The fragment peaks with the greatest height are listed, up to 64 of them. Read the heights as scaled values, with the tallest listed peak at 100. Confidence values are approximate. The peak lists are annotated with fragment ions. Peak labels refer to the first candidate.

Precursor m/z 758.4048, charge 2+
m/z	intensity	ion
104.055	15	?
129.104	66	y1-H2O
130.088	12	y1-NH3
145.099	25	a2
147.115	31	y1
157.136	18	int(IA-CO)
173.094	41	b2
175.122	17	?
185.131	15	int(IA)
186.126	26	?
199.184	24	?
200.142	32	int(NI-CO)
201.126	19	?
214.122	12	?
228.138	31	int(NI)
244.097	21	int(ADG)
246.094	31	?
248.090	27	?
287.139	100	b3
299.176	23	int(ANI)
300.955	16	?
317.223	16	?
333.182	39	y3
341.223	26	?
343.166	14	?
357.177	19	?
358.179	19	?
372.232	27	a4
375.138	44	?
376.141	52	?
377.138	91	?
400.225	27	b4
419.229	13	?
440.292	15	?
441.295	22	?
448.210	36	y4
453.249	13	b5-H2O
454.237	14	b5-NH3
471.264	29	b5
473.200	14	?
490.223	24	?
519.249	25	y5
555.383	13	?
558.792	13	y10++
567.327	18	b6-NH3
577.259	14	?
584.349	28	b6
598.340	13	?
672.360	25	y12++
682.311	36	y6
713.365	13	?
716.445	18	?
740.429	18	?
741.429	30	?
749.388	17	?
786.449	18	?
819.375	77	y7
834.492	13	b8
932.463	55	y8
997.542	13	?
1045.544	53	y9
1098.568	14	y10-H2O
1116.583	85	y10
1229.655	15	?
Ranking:
#1 TANIALIHYADGEK	confident, 99%
Molecular formula: C67H106N18O22 | Monoisotopic mass: 1514.7729 Da | Error: +14.6 ppm | Matched intensity: 59% | Cleavages seen: 11 of 13 | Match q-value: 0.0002 | Residues the ladder does not order: T1-A2, G12-E13

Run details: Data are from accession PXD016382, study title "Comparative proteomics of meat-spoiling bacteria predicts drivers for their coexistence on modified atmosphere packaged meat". The sample: material: bacterial cells; medium: meat simulation medium; time: exponential growth phase. Proteins were cut into peptides with trypsin. The fragmentation method was HCD, and the measurements were made on Q Exactive HF-X.